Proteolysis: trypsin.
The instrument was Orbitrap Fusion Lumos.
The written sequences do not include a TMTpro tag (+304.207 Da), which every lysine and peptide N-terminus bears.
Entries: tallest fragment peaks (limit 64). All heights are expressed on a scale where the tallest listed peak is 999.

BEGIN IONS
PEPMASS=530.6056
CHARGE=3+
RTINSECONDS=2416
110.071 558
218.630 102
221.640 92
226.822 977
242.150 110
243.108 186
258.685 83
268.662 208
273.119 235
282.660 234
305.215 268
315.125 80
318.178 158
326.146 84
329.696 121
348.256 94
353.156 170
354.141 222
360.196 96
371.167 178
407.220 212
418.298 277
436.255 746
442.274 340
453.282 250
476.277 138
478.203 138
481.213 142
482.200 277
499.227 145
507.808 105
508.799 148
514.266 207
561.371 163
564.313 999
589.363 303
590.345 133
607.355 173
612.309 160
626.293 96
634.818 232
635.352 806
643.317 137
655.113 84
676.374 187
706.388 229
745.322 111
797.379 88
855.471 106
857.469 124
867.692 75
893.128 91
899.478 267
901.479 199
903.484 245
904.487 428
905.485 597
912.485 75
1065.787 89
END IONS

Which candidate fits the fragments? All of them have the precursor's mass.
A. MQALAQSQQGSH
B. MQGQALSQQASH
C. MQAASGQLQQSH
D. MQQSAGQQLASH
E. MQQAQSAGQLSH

The answer is C, MQAASGQLQQSH. Compare the matched b and y ions: 4 for A, 3 for B, 8 for C, 3 for D and 4 for E.

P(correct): 0.99
Fragment ions: {"243.108": "y2", "371.167": "y3", "499.227": "y4", "612.309": "y5", "436.255": "b1", "564.313": "b2", "635.352": "b3", "706.388": "b4", "353.156": "y3-H2O", "354.141": "y3-NH3", "481.213": "y4-H2O", "482.200": "y4-NH3", "607.355": "a3", "273.119": "internal SGQ", "110.071": "Imm-H", "305.215": "intact tag"}